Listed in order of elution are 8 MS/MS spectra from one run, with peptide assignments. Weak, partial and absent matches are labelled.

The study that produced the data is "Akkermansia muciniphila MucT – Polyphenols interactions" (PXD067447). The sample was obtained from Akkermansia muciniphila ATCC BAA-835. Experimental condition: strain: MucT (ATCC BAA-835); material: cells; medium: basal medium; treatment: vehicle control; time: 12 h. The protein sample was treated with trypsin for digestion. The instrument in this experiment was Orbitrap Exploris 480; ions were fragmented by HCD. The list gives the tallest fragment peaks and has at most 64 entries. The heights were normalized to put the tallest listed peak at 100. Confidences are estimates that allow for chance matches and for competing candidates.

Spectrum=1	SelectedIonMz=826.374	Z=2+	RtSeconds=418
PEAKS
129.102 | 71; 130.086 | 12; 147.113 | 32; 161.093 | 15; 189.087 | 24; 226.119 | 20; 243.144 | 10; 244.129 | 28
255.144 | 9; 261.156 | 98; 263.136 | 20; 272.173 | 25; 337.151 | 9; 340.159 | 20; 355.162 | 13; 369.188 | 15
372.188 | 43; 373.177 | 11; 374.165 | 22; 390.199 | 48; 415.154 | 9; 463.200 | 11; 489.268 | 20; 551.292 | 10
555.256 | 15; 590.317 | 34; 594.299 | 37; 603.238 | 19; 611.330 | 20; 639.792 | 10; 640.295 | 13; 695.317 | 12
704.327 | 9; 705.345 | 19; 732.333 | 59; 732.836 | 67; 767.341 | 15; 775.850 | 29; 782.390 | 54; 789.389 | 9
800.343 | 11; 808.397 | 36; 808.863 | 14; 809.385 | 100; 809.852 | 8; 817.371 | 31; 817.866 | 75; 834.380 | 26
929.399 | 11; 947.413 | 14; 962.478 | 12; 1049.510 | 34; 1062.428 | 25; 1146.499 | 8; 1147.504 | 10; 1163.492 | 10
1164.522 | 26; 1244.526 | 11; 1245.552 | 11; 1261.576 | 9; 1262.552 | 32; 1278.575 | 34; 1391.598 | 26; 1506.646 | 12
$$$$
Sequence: TSGQNDSKEDTVENK, near certain, 99%
Annotated peaks: {"y1-H2O": 129.102, "y1-NH3": 130.086, "y1": 147.113, "a2": 161.093, "b2": 189.087, "y2-H2O": 243.144, "y2-NH3": 244.129, "y2": 261.156, "y3-H2O": 372.188, "y3-NH3": 373.177, "b4": 374.165, "y3": 390.199, "GQND internal": 415.154, "y4": 489.268, "y5": 590.317, "b6": 603.238, "y11^2": 639.792, "y11^2 M+1": 640.295, "y12-NH3^2": 695.317, "y6": 705.345, "y13^2": 732.333, "y13^2 M+1": 732.836, "y14-NH3^2": 767.341, "y14^2": 775.850, "b8-H2O": 800.343, "p-H2O^2": 817.371, "p-NH3^2": 817.866, "y7": 834.380, "b9-H2O": 929.399, "b9": 947.413, "y8": 962.478, "y9": 1049.510, "b10": 1062.428, "y10-NH3": 1147.504, "b11": 1163.492, "y10": 1164.522, "b12-H2O": 1244.526, "y11-NH3": 1261.576, "b12": 1262.552, "y11": 1278.575, "b13": 1391.598}

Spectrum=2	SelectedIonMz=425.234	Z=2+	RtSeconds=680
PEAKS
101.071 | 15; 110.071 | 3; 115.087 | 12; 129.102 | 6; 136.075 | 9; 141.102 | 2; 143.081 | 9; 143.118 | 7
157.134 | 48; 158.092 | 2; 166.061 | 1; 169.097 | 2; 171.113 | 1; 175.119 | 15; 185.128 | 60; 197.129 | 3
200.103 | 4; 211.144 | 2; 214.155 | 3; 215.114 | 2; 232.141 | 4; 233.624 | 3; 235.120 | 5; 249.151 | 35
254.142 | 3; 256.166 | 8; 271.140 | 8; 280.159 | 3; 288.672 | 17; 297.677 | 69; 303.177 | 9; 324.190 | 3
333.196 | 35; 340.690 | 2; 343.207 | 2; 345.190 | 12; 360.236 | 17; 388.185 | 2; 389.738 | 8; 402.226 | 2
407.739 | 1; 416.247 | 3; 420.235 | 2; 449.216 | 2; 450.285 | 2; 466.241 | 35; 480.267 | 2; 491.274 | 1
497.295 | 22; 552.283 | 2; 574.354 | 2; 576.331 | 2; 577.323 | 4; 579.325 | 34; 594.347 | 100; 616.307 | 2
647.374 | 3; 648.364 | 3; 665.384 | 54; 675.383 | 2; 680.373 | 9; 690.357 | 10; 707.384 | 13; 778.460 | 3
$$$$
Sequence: AAQIYAGR, near certain, 99%
Annotated peaks: {"immonium Q": 101.071, "a2": 115.087, "immonium Y": 136.075, "b2": 143.081, "y1-NH3": 158.092, "y1": 175.119, "y2-NH3": 215.114, "y2": 232.141, "y4^2": 233.624, "b3": 271.140, "y3": 303.177, "y4-NH3": 449.216, "y4": 466.241, "y5": 579.325, "y6-NH3": 690.357, "y6": 707.384}

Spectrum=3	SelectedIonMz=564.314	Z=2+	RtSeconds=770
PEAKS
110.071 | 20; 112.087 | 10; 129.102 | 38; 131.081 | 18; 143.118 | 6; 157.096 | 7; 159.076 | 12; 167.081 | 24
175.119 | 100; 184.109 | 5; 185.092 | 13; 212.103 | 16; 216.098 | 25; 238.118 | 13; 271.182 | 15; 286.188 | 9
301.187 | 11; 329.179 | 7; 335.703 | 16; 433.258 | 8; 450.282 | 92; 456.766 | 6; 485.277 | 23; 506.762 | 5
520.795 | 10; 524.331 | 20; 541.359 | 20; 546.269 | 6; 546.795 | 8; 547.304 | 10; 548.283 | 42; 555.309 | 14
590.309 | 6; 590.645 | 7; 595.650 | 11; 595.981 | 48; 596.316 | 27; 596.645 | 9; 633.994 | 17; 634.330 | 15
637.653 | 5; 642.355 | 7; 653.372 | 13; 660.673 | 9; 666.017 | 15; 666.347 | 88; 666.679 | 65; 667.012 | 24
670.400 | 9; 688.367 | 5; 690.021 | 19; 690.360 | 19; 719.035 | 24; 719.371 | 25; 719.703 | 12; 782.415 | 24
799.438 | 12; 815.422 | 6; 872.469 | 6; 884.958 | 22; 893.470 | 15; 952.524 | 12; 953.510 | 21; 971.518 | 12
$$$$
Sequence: SAGLEEPIRR, near certain, 99%
Annotated peaks: {"immonium R-NH3": 112.087, "a2": 131.081, "b2": 159.076, "y1": 175.119, "b3": 216.098, "a4": 301.187, "b4": 329.179, "y5^2": 335.703, "y7^2": 456.766, "y8^2": 485.277, "y9^2": 520.795, "y4-NH3": 524.331, "y4": 541.359, "p-H2O^2": 555.309, "y5-NH3": 653.372, "y5": 670.400, "y6-NH3": 782.415, "y6": 799.438, "y8-NH3": 952.524, "b9": 953.510}

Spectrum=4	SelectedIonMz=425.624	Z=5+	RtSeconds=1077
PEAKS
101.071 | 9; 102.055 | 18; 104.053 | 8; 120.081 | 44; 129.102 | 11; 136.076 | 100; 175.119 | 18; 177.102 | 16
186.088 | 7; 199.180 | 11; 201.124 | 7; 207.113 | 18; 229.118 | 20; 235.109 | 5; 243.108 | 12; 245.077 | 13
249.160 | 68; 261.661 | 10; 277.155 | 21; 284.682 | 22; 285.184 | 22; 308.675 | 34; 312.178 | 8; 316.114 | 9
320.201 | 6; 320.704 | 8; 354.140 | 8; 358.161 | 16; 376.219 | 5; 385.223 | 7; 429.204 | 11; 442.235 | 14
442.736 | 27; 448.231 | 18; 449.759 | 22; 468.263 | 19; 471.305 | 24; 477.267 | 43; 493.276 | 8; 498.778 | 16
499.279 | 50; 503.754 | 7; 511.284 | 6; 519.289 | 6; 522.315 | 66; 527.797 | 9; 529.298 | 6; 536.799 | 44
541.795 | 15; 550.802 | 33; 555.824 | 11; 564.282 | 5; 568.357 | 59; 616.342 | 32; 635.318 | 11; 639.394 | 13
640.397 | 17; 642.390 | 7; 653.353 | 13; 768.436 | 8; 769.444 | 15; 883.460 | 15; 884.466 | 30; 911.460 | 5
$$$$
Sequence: ARSGGTIRPGFEGGQMPLHR, very likely, 90%
Annotated peaks: {"immonium Q": 101.071, "immonium E": 102.055, "immonium M": 104.053, "immonium F": 120.081, "y1": 175.119, "GGQ internal": 243.108, "y4^2": 261.661, "y2": 312.178, "y8^2": 448.231, "b10-H2O^2": 468.263, "b10^2": 477.267, "y4": 522.315, "b11-H2O^2": 541.795, "b11^2": 550.802, "b13-NH3^2": 635.318, "y5": 653.353}
Looks chimeric with: YLIDEAPPAKR, charge 3, m/z 424.90; its peaks: b2 277.155, y4 471.305, y5 568.357, y6 639.394, y7 768.436, y8 883.460

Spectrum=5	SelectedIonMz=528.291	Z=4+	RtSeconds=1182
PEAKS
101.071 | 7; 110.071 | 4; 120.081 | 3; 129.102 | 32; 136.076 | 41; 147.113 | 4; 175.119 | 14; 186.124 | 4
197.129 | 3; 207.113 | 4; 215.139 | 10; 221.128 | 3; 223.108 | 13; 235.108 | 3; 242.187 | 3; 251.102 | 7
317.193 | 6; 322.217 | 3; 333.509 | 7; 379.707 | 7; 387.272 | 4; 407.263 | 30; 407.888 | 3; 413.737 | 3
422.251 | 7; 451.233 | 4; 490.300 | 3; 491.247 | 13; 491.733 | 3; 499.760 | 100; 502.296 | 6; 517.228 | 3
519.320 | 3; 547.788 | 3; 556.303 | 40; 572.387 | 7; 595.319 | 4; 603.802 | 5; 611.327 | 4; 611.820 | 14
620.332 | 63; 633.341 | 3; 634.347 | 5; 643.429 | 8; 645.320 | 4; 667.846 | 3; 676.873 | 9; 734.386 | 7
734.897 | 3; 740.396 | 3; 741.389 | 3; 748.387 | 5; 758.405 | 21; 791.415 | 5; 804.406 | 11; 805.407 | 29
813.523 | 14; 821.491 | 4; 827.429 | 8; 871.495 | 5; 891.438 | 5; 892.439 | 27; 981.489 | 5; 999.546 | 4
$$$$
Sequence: LKTSVNDLQLPNRNAEAAR, near certain, 99%
Annotated peaks: {"immonium Q": 101.071, "y1": 175.119, "b2": 242.187, "y3": 317.193, "y9^3": 333.509, "b7^2": 379.707, "y8^2": 451.233, "y9-NH3^2": 491.247, "y9^2": 499.760, "y10-NH3^2": 547.788, "y10^2": 556.303, "y11-H2O^2": 611.327, "y11-NH3^2": 611.820, "y11^2": 620.332, "y12^2": 676.873, "y13^2": 734.386, "b7-H2O": 740.396, "b7": 758.405, "y14^2": 791.415, "b8": 871.495, "y9-NH3": 981.489, "b9": 999.546}
Looks chimeric with: YSGNMDVIR, charge 2, m/z 527.75; its peaks: b2 251.102, y3 387.272, y4 502.296, y5 633.341, y7 804.406, y8 891.438

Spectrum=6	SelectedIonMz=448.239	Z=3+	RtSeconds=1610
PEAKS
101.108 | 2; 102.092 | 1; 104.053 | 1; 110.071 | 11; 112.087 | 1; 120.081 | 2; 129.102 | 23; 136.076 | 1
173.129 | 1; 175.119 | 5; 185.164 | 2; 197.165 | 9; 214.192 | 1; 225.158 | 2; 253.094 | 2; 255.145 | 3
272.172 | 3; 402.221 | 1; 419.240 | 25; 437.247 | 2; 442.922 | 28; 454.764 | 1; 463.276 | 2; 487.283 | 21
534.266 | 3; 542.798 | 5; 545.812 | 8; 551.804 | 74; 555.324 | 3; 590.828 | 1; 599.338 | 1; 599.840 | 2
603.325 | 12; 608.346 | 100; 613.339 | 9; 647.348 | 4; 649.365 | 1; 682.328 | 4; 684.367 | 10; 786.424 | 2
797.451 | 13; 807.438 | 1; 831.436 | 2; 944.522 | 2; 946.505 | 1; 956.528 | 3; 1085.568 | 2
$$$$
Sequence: HDWVREVVFR, very likely, 90%
Annotated peaks: {"immonium H": 110.071, "immonium R-NH3": 112.087, "immonium F": 120.081, "y1": 175.119, "b2": 253.094, "y8^2": 545.812, "y9^2": 603.325, "y5": 649.365}

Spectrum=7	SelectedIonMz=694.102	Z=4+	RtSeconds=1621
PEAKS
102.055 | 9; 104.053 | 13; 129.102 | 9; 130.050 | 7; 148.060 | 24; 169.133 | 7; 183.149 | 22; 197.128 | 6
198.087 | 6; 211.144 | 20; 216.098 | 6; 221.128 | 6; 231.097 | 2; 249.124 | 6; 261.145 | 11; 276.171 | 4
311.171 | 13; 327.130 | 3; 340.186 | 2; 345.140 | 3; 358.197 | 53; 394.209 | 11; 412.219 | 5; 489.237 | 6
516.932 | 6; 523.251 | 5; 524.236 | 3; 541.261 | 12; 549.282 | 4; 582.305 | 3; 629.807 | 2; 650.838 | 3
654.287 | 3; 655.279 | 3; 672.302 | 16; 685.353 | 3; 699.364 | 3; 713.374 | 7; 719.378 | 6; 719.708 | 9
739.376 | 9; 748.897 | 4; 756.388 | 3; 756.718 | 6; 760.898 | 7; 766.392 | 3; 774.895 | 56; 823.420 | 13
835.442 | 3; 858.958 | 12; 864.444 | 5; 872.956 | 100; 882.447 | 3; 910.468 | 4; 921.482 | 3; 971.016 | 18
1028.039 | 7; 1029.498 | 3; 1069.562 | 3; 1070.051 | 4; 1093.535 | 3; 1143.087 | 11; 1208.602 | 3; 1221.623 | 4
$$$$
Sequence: TFFKKEEPREANAPVPVNTEMPLE, near certain, 99%
Annotated peaks: {"immonium E": 102.055, "immonium M": 104.053, "y1-H2O": 130.050, "y1": 148.060, "PV-CO internal": 169.133, "PL-CO internal": 183.149, "PV internal": 197.128, "NT-H2O internal": 198.087, "PL internal": 211.144, "NT internal": 216.098, "a2": 221.128, "TE internal": 231.097, "b2": 249.124, "y2": 261.145, "FK internal": 276.171, "PVN internal": 311.171, "NTE-H2O internal": 327.130, "y3-H2O": 340.186, "NTE internal": 345.140, "y3": 358.197, "PVNT internal": 412.219, "y4": 489.237, "b13^3": 516.932, "PVNTE internal": 541.261, "b14^3": 549.282, "PVNTEM internal": 672.302, "b19^3": 719.378, "b19^3 M+1": 719.708, "b12^2": 739.376, "b13^2": 774.895, "b14^2": 823.420, "b15-NH3^2": 864.444, "b15^2": 872.956, "b7": 910.468, "b16^2": 921.482, "b17^2": 971.016, "b18^2": 1028.039, "y9": 1029.498, "b19-H2O^2": 1069.562, "b19-NH3^2": 1070.051, "b20^2": 1143.087, "b21^2": 1208.602}

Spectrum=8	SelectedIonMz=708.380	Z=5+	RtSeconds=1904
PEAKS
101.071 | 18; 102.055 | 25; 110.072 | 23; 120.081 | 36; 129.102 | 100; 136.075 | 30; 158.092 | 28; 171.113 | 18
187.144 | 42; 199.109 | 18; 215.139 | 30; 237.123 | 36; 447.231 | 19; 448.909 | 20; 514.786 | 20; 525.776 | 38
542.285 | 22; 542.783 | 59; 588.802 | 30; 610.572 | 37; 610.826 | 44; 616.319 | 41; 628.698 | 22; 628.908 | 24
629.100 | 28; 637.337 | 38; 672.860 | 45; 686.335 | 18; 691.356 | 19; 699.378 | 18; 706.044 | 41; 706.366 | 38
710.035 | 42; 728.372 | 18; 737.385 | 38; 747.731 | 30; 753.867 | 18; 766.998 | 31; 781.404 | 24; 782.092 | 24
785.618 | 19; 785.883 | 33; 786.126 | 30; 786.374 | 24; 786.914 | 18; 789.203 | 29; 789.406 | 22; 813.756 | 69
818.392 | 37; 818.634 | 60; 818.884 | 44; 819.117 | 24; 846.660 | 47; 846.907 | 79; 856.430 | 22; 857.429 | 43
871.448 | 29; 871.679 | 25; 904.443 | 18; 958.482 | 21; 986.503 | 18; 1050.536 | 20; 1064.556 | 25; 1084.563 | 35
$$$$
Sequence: TLKLLSDQEAPTLGTDAYRLTVTPQGAHLASGGR, toss-up, 60% / other, toss-up, 40%
Annotated peaks: {"immonium Q": 101.071, "immonium E": 102.055, "immonium H": 110.072, "immonium Y": 136.075, "y1-NH3": 158.092, "a2": 187.144, "b2": 215.139, "y5": 447.231, "b9^2": 514.786, "y11^2": 525.776, "y21^3": 710.035, "y22^3": 747.731, "y23^3": 781.404, "y24^3": 813.756, "y11": 1050.536, "y21^2": 1064.556}